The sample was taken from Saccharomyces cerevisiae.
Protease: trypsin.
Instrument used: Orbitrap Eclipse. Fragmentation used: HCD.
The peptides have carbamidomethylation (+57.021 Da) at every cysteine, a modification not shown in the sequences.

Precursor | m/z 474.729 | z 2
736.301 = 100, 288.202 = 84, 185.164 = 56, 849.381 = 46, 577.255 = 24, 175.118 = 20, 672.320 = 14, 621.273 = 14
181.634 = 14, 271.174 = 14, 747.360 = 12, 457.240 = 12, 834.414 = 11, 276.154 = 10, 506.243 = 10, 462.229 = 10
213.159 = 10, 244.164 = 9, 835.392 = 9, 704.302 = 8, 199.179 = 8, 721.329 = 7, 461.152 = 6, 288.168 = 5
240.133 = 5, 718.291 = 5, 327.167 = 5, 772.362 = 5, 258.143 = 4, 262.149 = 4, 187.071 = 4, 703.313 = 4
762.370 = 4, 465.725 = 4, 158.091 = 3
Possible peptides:
* VLDDTEEK, 99%
Mods: none
Formula: C39H65N9O18
Calculated mass: 947.4448 Da
Explained intensity: 47%
Bonds covered: 5 of 7
From protein: Peroxisomal membrane protein PEX30 (PEX30, Q06169)
Position in protein: 501-508
Protein's organism: Saccharomyces cerevisiae
Precursor neutral mass: 947.443 Da
Order not shown by the fragments: T5-E6, E7-K8
Marked peaks:
ion	m/z
a(2)	185.164
b(2)	213.159
y(2)-H2O	258.143
y(2)	276.154
int. DDTE	461.152
p-H2O²⁺	465.725
y(4)	506.243
y(5)	621.273
y(6)-H2O	718.291
y(6)	736.301
y(7)	849.381